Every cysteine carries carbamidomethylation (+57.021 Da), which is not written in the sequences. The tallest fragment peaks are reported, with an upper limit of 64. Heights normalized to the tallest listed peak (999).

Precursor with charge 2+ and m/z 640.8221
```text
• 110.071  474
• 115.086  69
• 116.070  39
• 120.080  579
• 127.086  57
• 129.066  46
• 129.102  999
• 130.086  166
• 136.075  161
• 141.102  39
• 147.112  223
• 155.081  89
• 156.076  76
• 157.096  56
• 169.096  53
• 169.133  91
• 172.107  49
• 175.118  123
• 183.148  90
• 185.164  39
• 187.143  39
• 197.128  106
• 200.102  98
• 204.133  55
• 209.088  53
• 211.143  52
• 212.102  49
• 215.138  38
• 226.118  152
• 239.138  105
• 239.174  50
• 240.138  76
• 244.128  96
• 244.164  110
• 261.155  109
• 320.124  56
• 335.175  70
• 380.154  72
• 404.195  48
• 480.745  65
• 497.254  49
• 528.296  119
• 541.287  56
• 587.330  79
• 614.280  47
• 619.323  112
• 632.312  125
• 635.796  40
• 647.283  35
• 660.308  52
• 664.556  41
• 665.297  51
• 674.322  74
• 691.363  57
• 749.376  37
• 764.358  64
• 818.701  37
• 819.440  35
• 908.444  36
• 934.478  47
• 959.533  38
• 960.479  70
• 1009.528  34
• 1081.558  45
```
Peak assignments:
| m/z | ion |
|---|---|
| 147.112 | y1 +K |
| 261.155 | y2 +N |
| 691.363 | y6 |
| 934.478 | y8 +DK |
| 1081.558 | y9 +F |
| 541.287 | y9^2 |
| 200.102 | b2 +(+43.01)-GV |
| 129.102 | y1-18 |
| 130.086 | y1-17 |
| 244.128 | y2-17 |
| 674.322 | y6-17 |
| 172.107 | a2 |
| 632.312 | p-17^2 |
| 120.080 | F immonium |
What it could be:
* (+43.01)-GVFDKETSLNK | 85%
* anything else | 15%
Formula: C55H89N15O20; Theoretical neutral mass: 1279.6408 Da; Precursor mass error: -8.7 ppm; Share of listed intensity explained: 43%; Bonds covered: 5 of 10; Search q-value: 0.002; Order taken from the database: G1-V2, D4-K5, E6-L9

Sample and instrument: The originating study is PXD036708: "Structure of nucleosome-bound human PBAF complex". Sample origin: Homo sapiens. The sample: strain: Expi293F; material: purified recombinant PBAF complex bound to acetylated nucleosome; treatment: DSS cross-linking with ADP-BeF3. Protease: trypsin. Precursors were fragmented using HCD; instrument: Q Exactive.